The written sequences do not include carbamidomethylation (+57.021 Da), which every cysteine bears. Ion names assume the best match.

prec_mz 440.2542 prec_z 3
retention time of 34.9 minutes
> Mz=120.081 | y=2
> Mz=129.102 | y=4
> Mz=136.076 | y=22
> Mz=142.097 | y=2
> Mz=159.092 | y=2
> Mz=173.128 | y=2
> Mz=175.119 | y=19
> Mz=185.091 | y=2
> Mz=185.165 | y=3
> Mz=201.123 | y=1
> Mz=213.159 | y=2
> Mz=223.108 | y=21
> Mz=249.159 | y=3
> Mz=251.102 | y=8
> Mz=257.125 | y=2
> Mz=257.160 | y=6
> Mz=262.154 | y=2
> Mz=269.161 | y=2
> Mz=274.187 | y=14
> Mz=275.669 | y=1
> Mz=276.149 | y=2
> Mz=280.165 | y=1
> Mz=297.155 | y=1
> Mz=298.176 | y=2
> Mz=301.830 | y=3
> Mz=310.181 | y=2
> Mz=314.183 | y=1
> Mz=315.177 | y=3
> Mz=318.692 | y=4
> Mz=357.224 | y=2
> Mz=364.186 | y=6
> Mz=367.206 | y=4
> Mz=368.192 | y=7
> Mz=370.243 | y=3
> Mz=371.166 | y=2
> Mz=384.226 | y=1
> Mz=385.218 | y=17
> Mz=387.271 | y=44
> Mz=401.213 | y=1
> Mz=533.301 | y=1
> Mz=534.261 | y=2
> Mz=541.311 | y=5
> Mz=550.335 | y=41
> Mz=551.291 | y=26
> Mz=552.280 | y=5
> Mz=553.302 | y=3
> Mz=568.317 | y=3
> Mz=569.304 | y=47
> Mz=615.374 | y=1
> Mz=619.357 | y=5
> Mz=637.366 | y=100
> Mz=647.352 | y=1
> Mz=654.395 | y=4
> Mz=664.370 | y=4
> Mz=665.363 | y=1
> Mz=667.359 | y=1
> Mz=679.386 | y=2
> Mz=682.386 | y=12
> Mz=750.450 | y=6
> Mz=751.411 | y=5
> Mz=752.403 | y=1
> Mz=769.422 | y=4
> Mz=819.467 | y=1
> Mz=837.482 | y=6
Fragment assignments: 175.119 [y1], 274.187 [y2], 387.271 [y3], 550.335 [y4], 275.669 [y4++], 637.366 [y5], 750.450 [y6], 837.482 [y7], 314.183 [b3], 385.218 [b4], 569.304 [b6], 682.386 [b7], 769.422 [b8], 257.160 [y2-NH3], 370.243 [y3-NH3], 619.357 [y5-H2O], 310.181 [y5-H2O++], 819.467 [y7-H2O], 297.155 [b3-NH3], 367.206 [b4-H2O], 368.192 [b4-NH3], 551.291 [b6-H2O], 552.280 [b6-NH3], 276.149 [b6-H2O++], 665.363 [b7-NH3], 751.411 [b8-H2O], 357.224 [a4], 541.311 [a6], 654.395 [a7], 173.128 [int(SI-CO)], 185.091 [int(PS)], 185.165 [int(LV-CO)], 201.123 [int(SI)], 213.159 [int(LV)], 223.108 [int(SY-CO)], 251.102 [int(SY)], 257.125 [int(ANA)], 280.165 [int(PSI-H2O)], 298.176 [int(PSI)], 364.186 [int(ISY)], 136.076 [Imm-Y]
Top candidate: KANAPSISYLVR [confident, 99%]
PTMs: none | Formula: C59H99N17O17 | Precursor error: +0.2 ppm | Intensity explained: 90% | Backbone bonds with an ion: 9 of 11 | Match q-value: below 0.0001 | Measured neutral mass: 1317.741 Da | Order not fixed by the main ion series: K1-N3

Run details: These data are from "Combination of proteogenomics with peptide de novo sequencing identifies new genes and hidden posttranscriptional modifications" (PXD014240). The sample originates from Sordaria macrospora. Experimental condition: strain: R19027 (wild type); genotype: wild type; genome: PRJNA391581; material: mycelium; time: 7 days; medium: BMM liquid medium; method: trypsin digestion, pH 8. The protease here was trypsin.